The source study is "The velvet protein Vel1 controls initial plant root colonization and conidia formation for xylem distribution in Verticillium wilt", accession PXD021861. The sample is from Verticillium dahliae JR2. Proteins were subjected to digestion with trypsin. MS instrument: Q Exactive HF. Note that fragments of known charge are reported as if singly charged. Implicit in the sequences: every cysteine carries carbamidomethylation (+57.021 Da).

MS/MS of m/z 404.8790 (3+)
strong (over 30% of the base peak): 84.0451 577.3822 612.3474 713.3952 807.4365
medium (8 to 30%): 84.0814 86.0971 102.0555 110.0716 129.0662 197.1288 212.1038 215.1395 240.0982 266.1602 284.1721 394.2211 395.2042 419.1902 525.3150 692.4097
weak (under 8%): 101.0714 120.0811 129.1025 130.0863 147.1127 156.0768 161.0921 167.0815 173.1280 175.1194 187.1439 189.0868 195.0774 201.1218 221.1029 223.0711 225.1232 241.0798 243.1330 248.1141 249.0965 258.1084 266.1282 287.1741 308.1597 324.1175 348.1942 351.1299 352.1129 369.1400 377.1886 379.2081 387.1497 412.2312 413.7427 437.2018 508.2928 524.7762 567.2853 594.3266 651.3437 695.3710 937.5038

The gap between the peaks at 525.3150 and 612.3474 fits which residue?
Between the peaks lies a gap of 87.0324, matching serine (S), for which the residue mass is 87.0320.

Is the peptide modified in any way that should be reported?
No reportable modification.

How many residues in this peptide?
A total of 10 residues.

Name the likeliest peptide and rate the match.
EQEITSLQHK
Certainty: 0.99

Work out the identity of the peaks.
84.0451 (imm. E-18); 84.0814 (imm. K-17); 86.0971 (imm. L/I); 101.0714 (imm. Q); 102.0555 (a1); 110.0716 (imm. H); 129.1025 (y1-18); 130.0863 (y1-17); 147.1127 (y1); 240.0982 (b2-18); 241.0798 (b2-17); 258.1084 (b2); 266.1602 (y2-18); 284.1721 (y2); 348.1942 (y6-18^2); 369.1400 (b3-18); 379.2081 (internal-LQH); 387.1497 (b3); 394.2211 (y3-18); 395.2042 (y3-17); 412.2312 (y3); 413.7427 (y7^2); 508.2928 (y4-17); 525.3150 (y4); 612.3474 (y5); 713.3952 (y6); 937.5038 (y8-18)